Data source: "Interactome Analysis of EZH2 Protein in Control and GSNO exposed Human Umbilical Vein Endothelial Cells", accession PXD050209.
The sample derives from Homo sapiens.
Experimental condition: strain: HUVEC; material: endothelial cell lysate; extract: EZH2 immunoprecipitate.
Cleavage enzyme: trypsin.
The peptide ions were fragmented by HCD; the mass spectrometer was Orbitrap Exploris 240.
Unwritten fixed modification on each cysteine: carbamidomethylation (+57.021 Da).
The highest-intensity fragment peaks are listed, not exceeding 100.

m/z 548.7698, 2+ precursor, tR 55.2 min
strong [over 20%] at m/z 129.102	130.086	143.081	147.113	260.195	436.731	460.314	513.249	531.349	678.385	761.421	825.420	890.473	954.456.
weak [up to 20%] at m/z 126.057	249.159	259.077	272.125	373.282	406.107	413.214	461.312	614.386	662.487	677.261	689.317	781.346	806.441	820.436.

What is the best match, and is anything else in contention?
AAEM[+15.9949]M[+15.9949]ASLLK
Confidence: near certain
Other possibilities: none close

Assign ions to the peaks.
129.102 y1-H2O, 130.086 y1-NH3, 143.081 b2, 147.113 y1, 260.195 y2, 272.125 b3, 373.282 y3, 413.214 y7(2+), 460.314 y4, 513.249 y9(2+), 531.349 y5, 614.386 y6-CH4SO, 678.385 y6, 761.421 y7-CH4SO, 825.420 y7, 954.456 y8

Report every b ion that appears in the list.
b2 and b3.